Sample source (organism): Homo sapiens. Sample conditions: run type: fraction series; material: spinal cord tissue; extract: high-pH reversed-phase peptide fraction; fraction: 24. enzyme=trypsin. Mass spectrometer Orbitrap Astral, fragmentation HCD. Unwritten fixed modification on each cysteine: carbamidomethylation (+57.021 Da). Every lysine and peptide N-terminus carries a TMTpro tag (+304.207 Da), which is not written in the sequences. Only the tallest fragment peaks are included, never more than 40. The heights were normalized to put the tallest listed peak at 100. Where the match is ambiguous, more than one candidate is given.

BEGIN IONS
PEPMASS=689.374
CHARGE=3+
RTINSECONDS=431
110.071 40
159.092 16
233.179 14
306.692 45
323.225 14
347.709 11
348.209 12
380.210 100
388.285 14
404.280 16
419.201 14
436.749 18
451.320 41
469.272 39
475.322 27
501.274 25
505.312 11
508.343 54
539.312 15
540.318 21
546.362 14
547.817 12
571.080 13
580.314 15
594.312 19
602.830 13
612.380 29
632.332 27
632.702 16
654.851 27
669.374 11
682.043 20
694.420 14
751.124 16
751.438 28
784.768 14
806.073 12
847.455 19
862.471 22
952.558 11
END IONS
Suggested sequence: VAHM[+15.9949]IEWQGWGK
Confidence: 99%
Chemical formula: C83[13C]14H146N20[15N]4O23S
Matched intensity: 56%
Bonds covered: 11 of 11
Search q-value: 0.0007
Protein: Protein FAM131B (FAM131B, Q86XD5)
Precursor neutral mass: 2065.100 Da
Residues whose order the peaks leave open: none
Marked peaks: [(380.210, "b4^2+"), (508.343, "y2"), (306.692, "b3^2+"), (451.320, "y1"), (110.071, "immonium H"), (612.380, "b3"), (751.438, "y4"), (475.322, "b2"), (501.274, "b6^2+"), (862.471, "y5-NH3"), (594.312, "b7^2+"), (436.749, "b5^2+"), (404.280, "b1"), (159.092, "immonium W"), (694.420, "y3"), (347.709, "y3^2+")]